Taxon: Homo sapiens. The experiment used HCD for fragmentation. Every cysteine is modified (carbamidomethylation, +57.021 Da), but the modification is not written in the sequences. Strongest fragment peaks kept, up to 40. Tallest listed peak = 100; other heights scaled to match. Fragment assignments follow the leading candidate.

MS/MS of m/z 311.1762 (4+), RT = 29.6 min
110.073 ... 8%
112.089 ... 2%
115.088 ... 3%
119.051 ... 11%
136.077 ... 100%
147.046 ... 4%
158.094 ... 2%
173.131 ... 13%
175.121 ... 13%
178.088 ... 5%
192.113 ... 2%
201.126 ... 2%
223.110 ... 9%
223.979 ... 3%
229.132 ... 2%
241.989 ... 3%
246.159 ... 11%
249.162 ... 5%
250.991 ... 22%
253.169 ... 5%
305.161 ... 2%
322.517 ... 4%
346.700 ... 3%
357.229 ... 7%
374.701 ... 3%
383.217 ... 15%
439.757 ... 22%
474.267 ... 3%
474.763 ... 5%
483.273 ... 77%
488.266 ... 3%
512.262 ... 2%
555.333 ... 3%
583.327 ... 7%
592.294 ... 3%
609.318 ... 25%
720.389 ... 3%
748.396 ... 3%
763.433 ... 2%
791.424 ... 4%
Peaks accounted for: 175.121 [y1]; 246.159 [y2]; 383.217 [y3]; 192.113 [y3 2+]; 512.262 [y4]; 609.318 [y5]; 305.161 [y5 2+]; 439.757 [y7 2+]; 483.273 [y8 2+]; 322.517 [y8 3+]; 158.094 [y1-NH3]; 229.132 [y2-NH3]; 592.294 [y5-NH3]; 748.396 [y6-NH3]; 374.701 [y6-NH3 2+]; 474.267 [y8-H2O 2+]; 474.763 [y8-NH3 2+]; 249.162 [a2]; 173.131 [internal SL-CO]; 201.126 [internal SL]; 357.229 [internal SLR]; 110.073 [imm(H)]; 112.089 [imm(R-NH3)]; 136.077 [imm(Y)]
Call: LYSLRPEHAR
Estimated confidence: 99%
Modifications: none | Explained intensity: 79% | Bond coverage: 7 of 9 | From protein: Protein farnesyltransferase subunit beta (FNTB, P49356) | Protein's organism: Homo sapiens | Neutral mass: 1240.676 Da | Order not fixed by the main ion series: L1-Y2, L4-R5